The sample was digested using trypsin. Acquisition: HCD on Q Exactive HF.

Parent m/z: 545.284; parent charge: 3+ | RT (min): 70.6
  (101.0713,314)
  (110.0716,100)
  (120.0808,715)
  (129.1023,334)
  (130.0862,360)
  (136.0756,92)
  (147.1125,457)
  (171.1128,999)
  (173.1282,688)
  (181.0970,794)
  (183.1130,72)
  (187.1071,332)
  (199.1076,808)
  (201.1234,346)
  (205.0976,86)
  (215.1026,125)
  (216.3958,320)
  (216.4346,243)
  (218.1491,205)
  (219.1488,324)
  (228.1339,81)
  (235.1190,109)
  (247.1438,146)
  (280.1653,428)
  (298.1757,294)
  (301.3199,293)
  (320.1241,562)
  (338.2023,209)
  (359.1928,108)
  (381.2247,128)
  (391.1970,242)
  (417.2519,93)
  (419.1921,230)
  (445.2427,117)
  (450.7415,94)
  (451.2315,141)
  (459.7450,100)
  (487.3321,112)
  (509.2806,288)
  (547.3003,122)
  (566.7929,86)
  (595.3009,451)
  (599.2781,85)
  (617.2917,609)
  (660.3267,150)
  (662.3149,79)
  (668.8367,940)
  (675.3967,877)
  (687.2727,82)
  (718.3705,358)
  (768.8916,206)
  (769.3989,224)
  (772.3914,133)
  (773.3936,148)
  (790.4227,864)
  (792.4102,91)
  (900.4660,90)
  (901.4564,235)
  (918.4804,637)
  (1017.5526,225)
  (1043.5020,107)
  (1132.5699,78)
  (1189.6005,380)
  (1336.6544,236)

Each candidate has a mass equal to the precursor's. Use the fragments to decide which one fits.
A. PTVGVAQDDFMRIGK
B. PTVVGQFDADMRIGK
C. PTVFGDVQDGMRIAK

Selected: C, PTVFGDVQDGMRIAK. Matched b and y ion counts: 7 for A, 8 for B and 22 for C.

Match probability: 99%
Ions assigned: 147.1125 y1; 218.1491 y2; 487.3321 y4; 675.3967 y6; 338.2023 y6²⁺; 790.4227 y7; 918.4804 y8; 459.7450 y8²⁺; 1017.5526 y9; 509.2806 y9²⁺; 1132.5699 y10; 566.7929 y10²⁺; 1189.6005 y11; 595.3009 y11²⁺; 1336.6544 y12; 668.8367 y12²⁺; 718.3705 y13²⁺; 768.8916 y14²⁺; 199.1076 b2; 298.1757 b3; 445.2427 b4; 617.2917 b6; 129.1023 y1-H2O; 130.0862 y1-NH3; 201.1234 y2-NH3; 773.3936 y7-NH3; 900.4660 y8-H2O; 901.4564 y8-NH3; 450.7415 y8-H2O²⁺; 451.2315 y8-NH3²⁺; 660.3267 y12-NH3²⁺; 181.0970 b2-H2O; 280.1653 b3-H2O; 599.2781 b6-H2O; 171.1128 a2; 417.2519 a4; 187.1071 int(DV-CO); 205.0976 int(FG); 215.1026 int(DV); 219.1488 int(VF-CO); 228.1339 int(VQ); 247.1438 int(VF); 320.1241 int(FGD); 419.1921 int(VFGD); 101.0713 imm Q; 120.0808 imm F; 769.3989 y14²⁺ isotope